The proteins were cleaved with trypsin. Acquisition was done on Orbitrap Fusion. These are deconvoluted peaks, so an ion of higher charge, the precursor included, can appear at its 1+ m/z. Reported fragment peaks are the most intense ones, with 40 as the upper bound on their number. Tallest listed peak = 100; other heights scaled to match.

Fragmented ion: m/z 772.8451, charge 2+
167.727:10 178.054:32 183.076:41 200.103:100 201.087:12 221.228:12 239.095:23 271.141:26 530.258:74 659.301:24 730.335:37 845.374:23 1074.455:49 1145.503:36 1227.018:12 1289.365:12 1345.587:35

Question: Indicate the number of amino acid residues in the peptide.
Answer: The peptide is 14 residues long.

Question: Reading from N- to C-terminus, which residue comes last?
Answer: That is glutamate (E).

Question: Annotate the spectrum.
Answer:
- y4, 530.258
- y5, 659.301
- y6, 730.335
- y7, 845.374
- y9, 1074.455
- y10, 1145.503
- y12, 1345.587
- b2, 200.103
- b3, 271.141
- b2-NH3, 183.076
- int AE, 201.087

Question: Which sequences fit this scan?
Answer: AQAEATQDAEPERE (confidence 0.99)

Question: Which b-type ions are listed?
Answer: b2 and b3.

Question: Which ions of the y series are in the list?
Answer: y4, y5, y6, y7, y9, y10 and y12.

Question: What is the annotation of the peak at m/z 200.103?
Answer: The peak at m/z 200.103 is the ion b2, which here means the first 2 residues (AQ), charge 1+.

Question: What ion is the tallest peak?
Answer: Peak at m/z 200.103, assigned b2: the first 2 residues (AQ), charge 1+.